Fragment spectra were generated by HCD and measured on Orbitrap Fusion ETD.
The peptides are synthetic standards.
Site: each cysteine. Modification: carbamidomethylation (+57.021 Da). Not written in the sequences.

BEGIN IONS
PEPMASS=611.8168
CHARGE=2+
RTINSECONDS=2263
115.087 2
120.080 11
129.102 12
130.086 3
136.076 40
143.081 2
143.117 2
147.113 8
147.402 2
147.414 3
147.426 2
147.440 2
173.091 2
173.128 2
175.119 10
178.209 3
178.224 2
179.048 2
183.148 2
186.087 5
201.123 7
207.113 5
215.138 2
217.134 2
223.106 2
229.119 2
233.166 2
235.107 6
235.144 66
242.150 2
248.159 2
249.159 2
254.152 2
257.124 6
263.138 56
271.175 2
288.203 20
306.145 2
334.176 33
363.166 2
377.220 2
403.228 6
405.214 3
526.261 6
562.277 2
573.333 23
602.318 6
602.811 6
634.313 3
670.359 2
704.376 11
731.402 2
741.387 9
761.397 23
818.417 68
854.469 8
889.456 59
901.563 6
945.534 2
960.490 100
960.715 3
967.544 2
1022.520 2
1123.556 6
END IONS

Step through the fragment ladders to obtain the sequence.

With a charge of 2+, the precursor at m/z 611.8168 amounts to 1221.619 Da as a neutral molecule.

y ladder from the C-terminus, baseline water + proton = 19.018:
y1 175.119: +156.101 = R
y2 288.203: +113.084 = L/I
y3 403.228: +115.025 = D
y5 573.333: +170.105 = a gap that could be A + V, or G + L/I
y6 704.376: +131.043 = M
y7 761.397: +57.021 = G
y8 818.417: +57.020 = G
y9 889.456: +71.039 = A
y10 960.490: +71.034 = A
y11 1123.556: +163.066 = Y
Subtracting the last y ion from MH+: 99.07 = V

The b ions, taken from the N-terminus, build up from a proton (1.007):
b2 263.138: +262.131 = a gap that could be V + Y
b3 334.176: +71.038 = A
b4 405.214: +71.038 = A

These singly charged ions give only part of the sequence: VYAAGGM[170.105 Da]DLR. L is written for L/I.

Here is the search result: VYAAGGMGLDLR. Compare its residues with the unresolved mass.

170.105 = GL (calculated 170.106)
The peptide's calculated mass is 1221.618 Da.

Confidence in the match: 99%
Interpreted peaks:
m/z 960.490: y10
m/z 818.417: y8
m/z 235.144: a2
m/z 889.456: y9
m/z 263.138: b2
m/z 136.076: imm(Y)
m/z 334.176: b3
m/z 573.333: y5
m/z 761.397: y7
m/z 288.203: y2
m/z 704.376: y6
m/z 175.119: y1
m/z 201.123: internal LD-CO
m/z 257.124: internal AAGG
m/z 602.811: parent-H2O++
m/z 235.107: internal YA
m/z 403.228: y3
m/z 1123.556: y11
m/z 186.087: internal AGG
m/z 207.113: internal YA-CO
m/z 405.214: b4
m/z 306.145: internal YAA
m/z 271.175: y2-NH3
m/z 377.220: a4
m/z 562.277: y11++
m/z 115.087: internal AA-CO
m/z 363.166: internal YAAG
m/z 229.119: internal LD
m/z 143.081: internal AA